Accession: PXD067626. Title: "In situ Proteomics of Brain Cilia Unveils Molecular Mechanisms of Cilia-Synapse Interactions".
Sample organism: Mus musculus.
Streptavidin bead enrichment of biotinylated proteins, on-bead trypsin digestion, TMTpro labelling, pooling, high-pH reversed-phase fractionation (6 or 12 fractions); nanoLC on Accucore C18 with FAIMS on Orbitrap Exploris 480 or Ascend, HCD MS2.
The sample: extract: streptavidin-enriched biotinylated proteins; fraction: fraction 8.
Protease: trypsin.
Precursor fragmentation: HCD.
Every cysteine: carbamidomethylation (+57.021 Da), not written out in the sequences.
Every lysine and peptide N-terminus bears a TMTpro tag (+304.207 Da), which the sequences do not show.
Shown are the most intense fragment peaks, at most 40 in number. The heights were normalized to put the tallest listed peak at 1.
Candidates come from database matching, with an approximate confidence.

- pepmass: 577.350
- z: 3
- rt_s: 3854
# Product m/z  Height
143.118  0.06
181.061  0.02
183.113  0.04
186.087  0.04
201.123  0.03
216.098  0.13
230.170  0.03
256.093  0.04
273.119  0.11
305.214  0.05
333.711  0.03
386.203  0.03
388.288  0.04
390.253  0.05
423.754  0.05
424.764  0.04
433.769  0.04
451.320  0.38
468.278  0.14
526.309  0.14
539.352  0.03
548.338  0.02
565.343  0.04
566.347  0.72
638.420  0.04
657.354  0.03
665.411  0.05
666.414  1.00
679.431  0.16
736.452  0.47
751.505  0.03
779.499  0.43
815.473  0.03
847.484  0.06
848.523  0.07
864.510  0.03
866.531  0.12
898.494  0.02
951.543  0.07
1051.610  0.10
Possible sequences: {"YVVISQGLDK": 0.99}
Elemental formula: C67[13C]14H134N14[15N]4O22
Theoretical neutral mass: 1729.0271 Da
Bonds covered: 8 of 9
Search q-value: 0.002
Protein: Prolow-density lipoprotein receptor-related protein 1 (Lrp1, Q91ZX7)
Position in protein: 2001-2010
Measured neutral mass: 1729.028 Da
Order taken from the database: none
Labelled peaks: int. IS-H2O at 183.113 | int. QG at 186.087 | int. IS at 201.123 | int. SQ at 216.098 | int. SQG at 273.119 | tag ion at 305.214 | int. ISQG at 386.203 | y5-H2O++ at 423.754 | y1+ at 451.320 | b1+ at 468.278 | a2+ at 539.352 | y2-H2O+ at 548.338 | y2+ at 566.347 | a3+ at 638.420 | b3+ at 666.414 | y3+ at 679.431 | y4+ at 736.452 | a4+ at 751.505 | b4+ at 779.499 | y5-NH3+ at 847.484 | b5-H2O+ at 848.523 | y5+ at 864.510 | b5+ at 866.531 | y6+ at 951.543 | b7+ at 1051.610